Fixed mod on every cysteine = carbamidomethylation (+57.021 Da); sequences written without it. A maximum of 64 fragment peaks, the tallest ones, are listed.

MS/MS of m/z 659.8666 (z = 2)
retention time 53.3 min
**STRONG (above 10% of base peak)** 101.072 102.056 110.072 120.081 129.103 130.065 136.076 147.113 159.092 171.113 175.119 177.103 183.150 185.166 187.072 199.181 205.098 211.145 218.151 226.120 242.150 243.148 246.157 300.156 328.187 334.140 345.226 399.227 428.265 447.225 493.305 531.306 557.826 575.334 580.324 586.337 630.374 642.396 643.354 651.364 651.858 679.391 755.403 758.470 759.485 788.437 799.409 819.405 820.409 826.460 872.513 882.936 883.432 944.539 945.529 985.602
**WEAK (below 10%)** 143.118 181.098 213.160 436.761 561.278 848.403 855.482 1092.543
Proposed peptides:
1) FGELNKVWVAR: confident
PTMs: none
Monoisotopic mass: 1317.7194 Da
Precursor mass error: -0.5 ppm
Source protein: Similar to arginine/serine-rich splicing factor 7 (Esi_0638_0002, D7G5E4)
Position in protein: 30-40
Residues whose order the peaks leave open: none
Marked peaks:
y1	175.119
y2	246.157
y3	345.226
y4	531.306
y5	630.374
y6	758.470
y7	872.513
y7(2+)	436.761
y8	985.602
y8(2+)	493.305
y9(2+)	557.826
y10(2+)	586.337
b2	205.098
b3	334.140
b4	447.225
b7	788.437
y7-NH3	855.482
a2	177.103
internal-VA-CO	143.118
internal-VA	171.113
internal-GE	187.072
internal-NK	243.148
internal-GEL	300.156
imm E	102.056
imm F	120.081
imm W	159.092

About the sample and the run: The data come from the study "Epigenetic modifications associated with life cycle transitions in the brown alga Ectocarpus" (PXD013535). Material from Ectocarpus siliculosus was analysed. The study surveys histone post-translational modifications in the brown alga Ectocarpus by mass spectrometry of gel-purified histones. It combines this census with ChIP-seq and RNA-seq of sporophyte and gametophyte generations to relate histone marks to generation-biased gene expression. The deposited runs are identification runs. Proteins were cut into peptides with trypsin. Fragment spectra were generated by HCD and measured on Q Exactive HF-X.